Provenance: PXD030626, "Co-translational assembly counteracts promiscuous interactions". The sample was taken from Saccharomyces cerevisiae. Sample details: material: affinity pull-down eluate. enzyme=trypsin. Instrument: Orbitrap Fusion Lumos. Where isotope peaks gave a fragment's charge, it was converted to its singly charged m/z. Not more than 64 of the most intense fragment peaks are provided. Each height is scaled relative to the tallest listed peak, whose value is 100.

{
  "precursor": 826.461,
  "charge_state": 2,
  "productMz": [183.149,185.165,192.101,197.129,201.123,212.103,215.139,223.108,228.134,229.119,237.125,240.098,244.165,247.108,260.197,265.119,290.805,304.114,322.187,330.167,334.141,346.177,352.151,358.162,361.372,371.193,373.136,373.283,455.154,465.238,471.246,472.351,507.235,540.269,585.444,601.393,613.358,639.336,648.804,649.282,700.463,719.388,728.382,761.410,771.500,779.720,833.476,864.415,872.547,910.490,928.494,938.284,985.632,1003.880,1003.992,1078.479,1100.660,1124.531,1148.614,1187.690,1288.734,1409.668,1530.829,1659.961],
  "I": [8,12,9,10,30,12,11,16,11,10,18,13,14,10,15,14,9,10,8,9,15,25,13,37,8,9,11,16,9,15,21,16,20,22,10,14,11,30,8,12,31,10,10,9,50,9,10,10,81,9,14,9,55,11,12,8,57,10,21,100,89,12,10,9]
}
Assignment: LSYTSDLTAVEVLLK (prob. 99%)
PTMs: none
Molecular formula: C75H126N16O25
Monoisotopic mass: 1650.9080 Da
Protein's organism: Saccharomyces cerevisiae
Measured neutral mass: 1650.907 Da
Fragment annotation: 197.13 [int(LT-H2O)], 201.12 [b_2], 215.14 [int(LT)], 229.12 [int(DL)], 237.13 [int(YT-CO)], 247.11 [int(YT-H2O)], 260.20 [y_2], 265.12 [int(YT)], 304.11 [int(TSD)], 330.17 [int(DLT)], 334.14 [int(SYT-H2O)], 346.18 [b_3-H2O], 352.15 [int(SYT)], 373.28 [y_3], 465.24 [b_4], 472.35 [y_4], 601.39 [y_5], 649.28 [b_6-H2O], 700.46 [y_6], 761.41 [y_14-NH3 2+], 771.50 [y_7], 872.55 [y_8], 985.63 [y_9], 1100.66 [y_10], 1187.69 [y_11], 1288.73 [y_12]